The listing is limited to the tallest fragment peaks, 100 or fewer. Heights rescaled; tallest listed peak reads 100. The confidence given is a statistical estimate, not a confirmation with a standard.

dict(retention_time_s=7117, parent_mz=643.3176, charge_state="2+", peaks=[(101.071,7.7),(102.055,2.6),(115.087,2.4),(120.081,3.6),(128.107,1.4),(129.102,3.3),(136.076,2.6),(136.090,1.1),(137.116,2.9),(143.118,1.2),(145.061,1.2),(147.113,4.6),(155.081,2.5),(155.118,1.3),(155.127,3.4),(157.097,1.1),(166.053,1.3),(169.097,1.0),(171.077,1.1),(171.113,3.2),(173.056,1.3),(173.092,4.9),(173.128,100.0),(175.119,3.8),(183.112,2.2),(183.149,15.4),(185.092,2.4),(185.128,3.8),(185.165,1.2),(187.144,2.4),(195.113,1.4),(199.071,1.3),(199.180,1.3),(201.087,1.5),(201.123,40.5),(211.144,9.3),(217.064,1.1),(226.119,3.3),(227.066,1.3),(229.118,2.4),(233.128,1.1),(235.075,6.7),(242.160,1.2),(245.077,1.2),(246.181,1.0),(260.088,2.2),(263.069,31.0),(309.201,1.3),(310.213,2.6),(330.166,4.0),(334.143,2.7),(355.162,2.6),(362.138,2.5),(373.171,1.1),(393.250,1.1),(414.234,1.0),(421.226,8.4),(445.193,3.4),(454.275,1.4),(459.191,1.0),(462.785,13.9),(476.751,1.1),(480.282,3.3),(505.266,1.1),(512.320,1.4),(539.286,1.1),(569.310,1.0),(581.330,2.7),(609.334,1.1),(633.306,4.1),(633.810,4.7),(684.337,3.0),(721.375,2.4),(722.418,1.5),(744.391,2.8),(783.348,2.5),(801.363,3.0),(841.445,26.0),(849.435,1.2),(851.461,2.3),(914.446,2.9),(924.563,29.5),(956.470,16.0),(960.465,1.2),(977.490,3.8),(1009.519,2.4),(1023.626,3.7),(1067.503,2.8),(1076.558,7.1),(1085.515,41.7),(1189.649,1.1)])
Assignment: TVEDPYTSFVK
Confidence: 0.99
Modified residues: none; Mass error: -2.4 ppm; Bond coverage: 9 of 10; From protein: Cofilin-2 (CFL2, Q9Y281); Taxon: Homo sapiens; Measured neutral mass: 1284.621 Da
Labelled peaks: 147.113 [y1 +K] | 246.181 [y2 +V] | 393.250 [y3 +F] | 480.282 [y4 +S] | 581.330 [y5 +T] | 744.391 [y6 +Y] | 841.445 [y7 +P] | 421.226 [y7^2] | 956.470 [y8 +D] | 1085.515 [y9 +E] | 201.123 [b2 +TV] | 330.166 [b3 +E] | 445.193 [b4 +D] | 129.102 [y1-18] | 1067.503 [y9-18] | 183.112 [b2-18] | 173.128 [a2] | 227.066 [internal-ED-18] | 229.118 [internal-VE] | 245.077 [internal-ED] | 102.055 [E immonium] | 120.081 [F immonium] | 136.076 [Y immonium]

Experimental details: Organism of origin: Homo sapiens. Recorded for this sample: material: cells; strain: 143B.TK- and its rho0 derivative (mixed); method: SILAC labelling, Q Exactive; silac mix: rho0 cells versus parental 143B.TK- cells. Precursors were fragmented using HCD.